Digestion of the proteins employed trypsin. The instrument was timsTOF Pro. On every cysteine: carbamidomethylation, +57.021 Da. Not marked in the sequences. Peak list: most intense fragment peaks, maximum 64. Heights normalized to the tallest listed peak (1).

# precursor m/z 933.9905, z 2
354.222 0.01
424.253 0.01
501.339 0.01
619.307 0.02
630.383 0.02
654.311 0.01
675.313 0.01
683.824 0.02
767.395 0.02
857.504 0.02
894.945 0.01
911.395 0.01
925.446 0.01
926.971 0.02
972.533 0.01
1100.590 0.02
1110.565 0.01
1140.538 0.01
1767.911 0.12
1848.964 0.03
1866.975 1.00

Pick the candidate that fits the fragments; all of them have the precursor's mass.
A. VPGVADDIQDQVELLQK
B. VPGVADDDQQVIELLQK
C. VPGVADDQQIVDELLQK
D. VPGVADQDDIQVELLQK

A
b and y ions matched in the spectrum: 9 for A, 5 for B, 5 for C and 5 for D.

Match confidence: 0.99
Peak assignments: 1866.98 [prec]; 1767.91 [y_16]; 767.40 [b_8]; 630.38 [y_5]; 1100.59 [y_9]; 857.50 [y_7]; 501.34 [y_4]; 972.53 [y_8]; 654.31 [b_7]; 424.25 [b_5]